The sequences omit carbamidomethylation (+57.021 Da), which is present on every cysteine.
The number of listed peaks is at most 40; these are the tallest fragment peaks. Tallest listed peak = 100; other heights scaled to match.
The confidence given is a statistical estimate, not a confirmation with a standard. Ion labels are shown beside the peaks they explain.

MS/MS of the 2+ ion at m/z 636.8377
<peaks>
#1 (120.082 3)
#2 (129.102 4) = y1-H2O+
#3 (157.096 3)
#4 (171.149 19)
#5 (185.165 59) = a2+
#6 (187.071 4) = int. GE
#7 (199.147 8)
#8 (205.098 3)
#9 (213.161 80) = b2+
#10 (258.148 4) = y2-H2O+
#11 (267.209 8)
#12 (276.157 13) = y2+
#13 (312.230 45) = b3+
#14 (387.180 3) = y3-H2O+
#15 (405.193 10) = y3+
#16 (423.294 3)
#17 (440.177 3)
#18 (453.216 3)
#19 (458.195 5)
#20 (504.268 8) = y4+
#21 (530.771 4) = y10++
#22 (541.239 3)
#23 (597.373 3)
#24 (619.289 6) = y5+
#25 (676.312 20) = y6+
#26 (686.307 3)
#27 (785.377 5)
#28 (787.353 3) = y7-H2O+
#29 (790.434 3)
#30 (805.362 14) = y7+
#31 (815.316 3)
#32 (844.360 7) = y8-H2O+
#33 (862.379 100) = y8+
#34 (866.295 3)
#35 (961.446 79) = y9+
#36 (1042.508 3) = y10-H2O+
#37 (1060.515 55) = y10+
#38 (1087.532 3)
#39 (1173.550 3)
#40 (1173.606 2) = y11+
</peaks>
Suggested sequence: VIVVGEGDVEEK
Reliability: 99%
Competing matches: none found
Molecular formula: C55H93N13O21
Calculated monoisotopic mass: 1271.6609 Da
Matched intensity: 86%
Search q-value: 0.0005
Protein match: Seed biotin-containing protein SBP65 (LOC101504303, A0A1S2XET4)
Location: 625-636
Neutral mass: 1271.661 Da

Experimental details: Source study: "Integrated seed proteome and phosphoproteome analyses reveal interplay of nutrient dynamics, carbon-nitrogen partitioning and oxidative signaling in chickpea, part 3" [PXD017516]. Taxonomy: Cicer arietinum. The digesting enzyme was trypsin. Recorded on TripleTOF 6600.